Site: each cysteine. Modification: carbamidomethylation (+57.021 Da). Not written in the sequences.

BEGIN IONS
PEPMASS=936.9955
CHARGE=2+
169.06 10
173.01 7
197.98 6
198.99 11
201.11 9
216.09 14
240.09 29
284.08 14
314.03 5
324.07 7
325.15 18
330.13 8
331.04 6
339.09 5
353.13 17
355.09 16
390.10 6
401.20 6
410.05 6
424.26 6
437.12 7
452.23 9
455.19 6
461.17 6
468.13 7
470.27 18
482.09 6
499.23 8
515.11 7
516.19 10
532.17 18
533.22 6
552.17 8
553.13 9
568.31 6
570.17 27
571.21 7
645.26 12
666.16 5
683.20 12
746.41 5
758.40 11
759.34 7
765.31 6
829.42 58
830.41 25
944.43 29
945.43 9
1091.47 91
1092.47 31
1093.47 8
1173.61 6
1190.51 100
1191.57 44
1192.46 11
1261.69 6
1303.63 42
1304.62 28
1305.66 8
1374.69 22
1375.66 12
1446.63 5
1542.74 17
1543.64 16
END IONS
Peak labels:
mz,ion
197.98,b2-H2O
198.99,b2-NH3
216.09,b2
314.03,b3-NH3
331.04,b3
390.10,y3
410.05,b4-H2O
461.17,y4
482.09,b5-NH3
499.23,b5
515.11,y5-NH3
532.17,y5
533.22,y5+i
552.17,b6-H2O
553.13,b6-NH3
570.17,b6
571.21,b6+i
645.26,y6
666.16,b7-NH3
683.20,b7
758.40,y7
765.31,b8-NH3
829.42,y8
830.41,y8+i
944.43,y9
945.43,y9+i
1091.47,y10
1092.47,y10+i
1173.61,y11-NH3
1190.51,y11
1191.57,y11+i
1303.63,y12
1304.62,y12+i
1374.69,y13
1375.66,y13+i
1542.74,y15
1543.64,y15+i
Match: NTDPAAIVFDAILAAQSR
Reliability: confident
Modified residues: none
Monoisotopic mass: 1871.9741 Da
Precursor mass error: +1.2 ppm
Explained intensity: 74%
Bond coverage: 13 of 17
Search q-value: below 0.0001
Protein match: Signal recognition particle receptor FtsY (ftsY, Q118A5)
Neutral mass: 1871.976 Da
Order taken from the database: N1-T2, P4-A5, Q16-R18

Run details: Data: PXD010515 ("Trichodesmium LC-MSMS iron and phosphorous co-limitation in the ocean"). The sample originates from Trichodesmium erythraeum IMS101. The sample: strain: IMS101. Proteins were cut into peptides with trypsin. The measurements were made on Orbitrap Fusion. Fragments were measured at unit resolution, so match them within 0.5 m/z.